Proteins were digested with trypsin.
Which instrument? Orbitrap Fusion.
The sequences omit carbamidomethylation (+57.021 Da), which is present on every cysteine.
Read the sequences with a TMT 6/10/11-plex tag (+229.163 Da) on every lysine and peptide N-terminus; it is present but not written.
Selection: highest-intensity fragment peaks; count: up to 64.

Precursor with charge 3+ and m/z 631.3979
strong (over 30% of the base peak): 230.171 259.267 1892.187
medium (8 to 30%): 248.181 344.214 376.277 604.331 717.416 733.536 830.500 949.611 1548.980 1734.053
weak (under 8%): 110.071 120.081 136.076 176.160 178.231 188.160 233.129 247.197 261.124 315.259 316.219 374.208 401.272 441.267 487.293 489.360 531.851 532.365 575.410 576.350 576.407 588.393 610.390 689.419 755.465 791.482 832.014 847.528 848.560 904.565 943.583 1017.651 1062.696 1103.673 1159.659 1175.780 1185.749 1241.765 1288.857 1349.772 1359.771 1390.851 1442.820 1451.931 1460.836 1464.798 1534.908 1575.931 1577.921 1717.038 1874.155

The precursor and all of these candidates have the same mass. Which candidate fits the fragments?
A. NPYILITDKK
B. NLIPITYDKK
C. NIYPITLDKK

A, i.e. NPYILITDKK. b and y ions matched in the spectrum: 18 for A, 6 for B and 12 for C.

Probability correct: 99%
Annotated peaks: imm(Y) 136.076, cleaved tag 230.171, a1 316.219, b1 344.214, int. PYI 374.208, y1 376.277, b2 441.267, int. PYIL 487.293, y5++ 531.851, y6++ 588.393, b3 604.331, a4 689.419, b4 717.416, y2 733.536, b5 830.500, y3 848.560, b6 943.583, y4 949.611, y5 1062.696, b8 1159.659, y6 1175.780, y7 1288.857, y8 1451.931, y9 1548.980, prec 1892.187